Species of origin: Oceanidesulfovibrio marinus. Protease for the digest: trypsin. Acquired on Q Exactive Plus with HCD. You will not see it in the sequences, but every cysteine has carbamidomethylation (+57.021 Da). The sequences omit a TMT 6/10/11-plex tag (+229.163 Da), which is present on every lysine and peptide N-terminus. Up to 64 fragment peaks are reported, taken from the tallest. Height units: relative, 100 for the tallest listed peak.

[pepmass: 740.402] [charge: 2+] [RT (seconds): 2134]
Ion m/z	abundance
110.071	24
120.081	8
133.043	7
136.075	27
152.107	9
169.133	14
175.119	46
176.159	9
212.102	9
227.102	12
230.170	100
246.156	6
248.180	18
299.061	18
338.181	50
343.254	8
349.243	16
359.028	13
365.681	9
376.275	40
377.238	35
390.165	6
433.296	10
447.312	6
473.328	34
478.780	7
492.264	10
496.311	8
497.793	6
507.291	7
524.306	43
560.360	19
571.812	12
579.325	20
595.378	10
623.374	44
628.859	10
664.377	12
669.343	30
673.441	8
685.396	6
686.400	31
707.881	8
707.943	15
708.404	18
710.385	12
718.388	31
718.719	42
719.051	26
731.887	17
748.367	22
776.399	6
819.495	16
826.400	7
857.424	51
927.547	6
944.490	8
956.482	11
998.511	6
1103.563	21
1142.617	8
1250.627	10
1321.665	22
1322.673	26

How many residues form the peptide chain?
10 residues in total.

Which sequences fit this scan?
{"FFVPVHGEYR": 0.99}

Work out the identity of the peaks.
110.071 imm H, 120.081 imm F, 136.075 imm Y, 175.119 y1, 230.170 intact tag, 338.181 y2, 349.243 a1, 377.238 b1, 478.780 b6++, 496.311 a2, 507.291 b7++, 524.306 b2, 571.812 b8++, 595.378 a3, 623.374 b3, 731.887 parent-NH3++, 819.495 b5, 857.424 y7, 1103.563 y9, 1142.617 b8

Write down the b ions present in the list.
b1, b2, b3, b5, b6, b7 and b8.

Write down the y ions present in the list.
y1, y2, y7 and y9.